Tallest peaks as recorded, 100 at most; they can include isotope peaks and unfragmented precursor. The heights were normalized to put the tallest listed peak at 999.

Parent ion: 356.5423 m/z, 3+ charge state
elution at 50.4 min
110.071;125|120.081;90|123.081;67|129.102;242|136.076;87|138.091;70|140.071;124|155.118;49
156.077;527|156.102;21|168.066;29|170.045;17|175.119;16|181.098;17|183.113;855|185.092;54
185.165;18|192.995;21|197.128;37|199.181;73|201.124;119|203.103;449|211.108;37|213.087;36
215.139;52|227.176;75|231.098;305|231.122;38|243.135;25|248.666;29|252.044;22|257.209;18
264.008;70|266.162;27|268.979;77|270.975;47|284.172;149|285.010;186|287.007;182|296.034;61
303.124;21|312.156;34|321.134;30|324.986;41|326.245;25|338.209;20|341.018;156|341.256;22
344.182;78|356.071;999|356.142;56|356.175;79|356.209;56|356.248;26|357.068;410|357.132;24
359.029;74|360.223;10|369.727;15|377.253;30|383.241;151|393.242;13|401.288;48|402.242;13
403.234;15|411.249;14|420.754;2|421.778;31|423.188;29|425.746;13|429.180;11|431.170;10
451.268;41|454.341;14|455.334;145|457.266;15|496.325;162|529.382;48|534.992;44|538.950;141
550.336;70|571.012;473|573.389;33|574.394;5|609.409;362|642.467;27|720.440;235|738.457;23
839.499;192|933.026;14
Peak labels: y1+ 156.077; y5+ 609.409; y6-H2O+ 720.440; y7+ 839.499; y4+ 496.325; y3+ 383.241; y2+ 284.172; imm. H 110.071; a2+ 201.124; internal-TEL 344.182; b2-H2O+ 211.108; b3-H2O+ 312.156; y4++ 248.666; y2-H2O+ 266.162; internal-LLV 326.245; y6+ 738.457; internal-LVK 341.256; internal-TELL 457.266; y6++ 369.727; y7-H2O++ 411.249; internal-LLVK 454.341
Peptide: EVTELLVKH
Match confidence: 0.99
PTMs: none
Formula: C48H82N12O15
Intensity explained: 26%
Bond coverage: 7 of 8
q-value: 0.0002
Protein match: Poly [ADP-ribose] polymerase tankyrase-2 (TNKS2, Q9H2K2)
Protein's organism: Homo sapiens
Neutral mass: 1066.605 Da

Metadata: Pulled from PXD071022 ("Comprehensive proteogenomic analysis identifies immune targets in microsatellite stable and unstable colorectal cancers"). Sample origin: Homo sapiens. Sample conditions: material: primary tumor tissue (colon); clinical group: colorectal adenocarcinoma; extract: HLA class I peptides (W6/32 immunoprecipitation). No digest: the peptides were measured without adding a protease. For these measurements the instrument was Orbitrap Ascend.